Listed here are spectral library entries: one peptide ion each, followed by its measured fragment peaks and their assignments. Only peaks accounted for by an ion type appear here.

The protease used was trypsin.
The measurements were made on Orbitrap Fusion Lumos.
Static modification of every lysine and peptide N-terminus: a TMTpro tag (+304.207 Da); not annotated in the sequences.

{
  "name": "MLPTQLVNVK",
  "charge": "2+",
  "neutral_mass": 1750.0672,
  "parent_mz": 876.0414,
  "peak_list": [[305.214,186,"whole tag"],[309.155,41,"int. PTQ-H2O"],[327.166,80,"int. PTQ"],[408.259,177,"a1"],[436.255,973,"b1"],[440.249,143,"int. LPTQ"],[451.319,542,"y1"],[521.344,129,"a2"],[539.317,54,"int. PTQLV"],[549.339,1000,"b2"],[550.387,210,"y2"],[647.406,39,"y3-NH3"],[653.359,53,"int. PTQLVN"],[658.417,36,"y9(2+)"],[664.431,470,"y3"],[747.436,115,"b4"],[763.498,259,"y4"],[857.487,37,"b5-H2O"],[867.036,47,"parent-H2O(2+)"],[867.526,121,"parent-NH3(2+)"],[960.589,45,"a6"],[970.565,32,"b6-H2O"],[987.613,36,"y6-NH3"],[988.581,250,"b6"],[1004.641,57,"y6"],[1059.652,33,"a7"],[1087.650,252,"b7"],[1105.692,59,"y7"],[1184.728,37,"y8-H2O"],[1185.713,68,"y8-NH3"],[1201.691,176,"b8"],[1202.740,501,"y8"],[1300.759,180,"b9"],[1315.826,122,"y9"]]
}
Estimated probability: 0.99

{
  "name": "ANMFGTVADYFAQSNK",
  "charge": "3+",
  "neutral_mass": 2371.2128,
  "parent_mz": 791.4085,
  "peak_list": [[120.081,345,"imm. F"],[136.075,393,"imm. Y"],[200.103,71,"int. AQ"],[219.112,68,"int. FA"],[251.102,56,"int. DY-CO"],[279.097,55,"int. DY"],[283.144,93,"int. YF-CO"],[286.139,137,"int. VAD"],[305.214,178,"whole tag"],[311.138,52,"int. YF"],[350.134,68,"int. ADY"],[376.252,117,"b1"],[381.725,131,"y4-H2O(2+)"],[451.320,517,"y1"],[490.294,200,"b2"],[490.773,121,"y6-H2O(2+)"],[565.363,604,"y2"],[593.340,96,"a3"],[621.335,903,"b3"],[634.385,53,"y3-H2O"],[635.367,101,"y3-NH3"],[652.394,1000,"y3"],[740.410,69,"a4"],[762.440,89,"y4-H2O"],[763.428,277,"y4-NH3"],[768.403,544,"b4"],[780.453,380,"y4"],[825.424,404,"b5"],[833.480,39,"y5-H2O"],[834.465,92,"y5-NH3"],[851.490,449,"y5"],[898.474,50,"a6"],[908.461,574,"b6-H2O"],[926.472,591,"b6"],[981.531,52,"y6-NH3"],[998.557,155,"y6"],[1007.530,90,"b7-H2O"],[1025.541,220,"b7"],[1096.575,130,"b8"],[1161.620,35,"y7"],[1211.604,629,"b9"],[1347.676,58,"y9"],[1374.665,101,"b10"]]
}
Estimated probability: 0.99

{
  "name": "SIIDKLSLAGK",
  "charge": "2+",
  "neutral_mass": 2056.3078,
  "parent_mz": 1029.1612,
  "peak_list": [[305.214,385,"whole tag"],[392.245,245,"b1"],[451.318,337,"y1"],[505.328,263,"b2"],[508.340,1000,"y2"],[579.376,913,"y3"],[618.412,430,"b3"],[662.943,862,"y7(2+)"],[692.460,420,"y4"],[733.441,817,"b4"],[775.493,273,"b9(2+)"],[779.489,688,"y5"],[892.576,263,"y6"],[1020.154,507,"parent-H2O(2+)"],[1165.744,433,"b5"],[1278.823,564,"b6"],[1324.881,570,"y7"],[1439.902,376,"y8"],[1460.938,271,"b8-H2O"],[1478.943,445,"b8"],[1549.984,360,"b9"]]
}
Estimated probability: 0.99

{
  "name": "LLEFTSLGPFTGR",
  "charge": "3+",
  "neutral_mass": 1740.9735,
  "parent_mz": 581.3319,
  "peak_list": [[120.080,456,"imm. F"],[289.158,198,"y5(2+)"],[305.214,395,"whole tag"],[390.304,236,"a1"],[418.298,1000,"b1"],[531.382,303,"b2"],[577.307,612,"y5"],[634.328,821,"y6"],[660.426,976,"b3"],[747.417,221,"y7"],[807.494,236,"b4"],[834.449,244,"y8"],[935.495,83,"y9"],[977.566,147,"b6-H2O"]]
}
Estimated probability: 0.99

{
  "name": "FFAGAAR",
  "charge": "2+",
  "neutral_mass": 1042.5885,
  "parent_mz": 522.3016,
  "peak_list": [[229.130,139,"y2-NH3"],[300.166,115,"y3-NH3"],[305.214,501,"whole tag"],[357.188,140,"y4-NH3"],[374.214,181,"y4"],[424.289,182,"a1"],[452.284,305,"b1"],[575.293,201,"y6-NH3"],[592.318,344,"y6"],[599.344,252,"b2"],[670.391,272,"b3"],[727.411,1000,"b4"],[798.445,549,"b5"]]
}
Estimated probability: 0.95